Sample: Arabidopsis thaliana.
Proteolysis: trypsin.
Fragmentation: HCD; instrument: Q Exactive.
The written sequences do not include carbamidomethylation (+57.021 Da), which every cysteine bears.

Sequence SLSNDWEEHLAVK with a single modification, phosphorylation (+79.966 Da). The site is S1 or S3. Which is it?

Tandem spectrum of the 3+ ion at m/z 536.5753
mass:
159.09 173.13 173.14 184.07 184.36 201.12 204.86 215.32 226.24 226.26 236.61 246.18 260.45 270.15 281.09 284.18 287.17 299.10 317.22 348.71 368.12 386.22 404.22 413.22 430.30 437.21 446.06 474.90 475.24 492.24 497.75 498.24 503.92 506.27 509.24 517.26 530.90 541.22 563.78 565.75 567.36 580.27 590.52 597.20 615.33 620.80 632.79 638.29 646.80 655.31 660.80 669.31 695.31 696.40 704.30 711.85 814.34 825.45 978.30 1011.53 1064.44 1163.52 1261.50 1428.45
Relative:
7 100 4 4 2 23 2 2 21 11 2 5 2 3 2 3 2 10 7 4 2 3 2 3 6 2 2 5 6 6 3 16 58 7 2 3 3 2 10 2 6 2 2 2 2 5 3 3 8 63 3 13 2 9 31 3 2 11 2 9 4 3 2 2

The modification is placed on S3, which gives SLS(ph)NDWEEHLAVK. Ion evidence (b2 at 201.12 and y11(2+) at 704.30) fits S3, not S1.

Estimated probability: 0.99
Explained peaks:
Imm-W: 159.09
a2: 173.13
b2: 201.12
y2: 246.18
b3-H3PO4: 270.15
int. LS(ph): 281.09
y5(2+): 284.18
y3: 317.22
y6(2+): 348.71
b3: 368.12
y7-H2O(2+): 404.22
y7(2+): 413.22
y4: 430.30
y8-NH3(2+): 497.75
parent-H3PO4(3+): 503.92
y8(2+): 506.27
parent-NH3(3+): 530.90
y9(2+): 563.78
y5: 567.36
b5: 597.20
y10(2+): 620.80
b11-H3PO4(2+): 632.79
y11-H3PO4(2+): 655.31
y6: 696.40
y11(2+): 704.30
y12-H3PO4(2+): 711.85
b7-H3PO4: 814.34
y7: 825.45
y8: 1011.53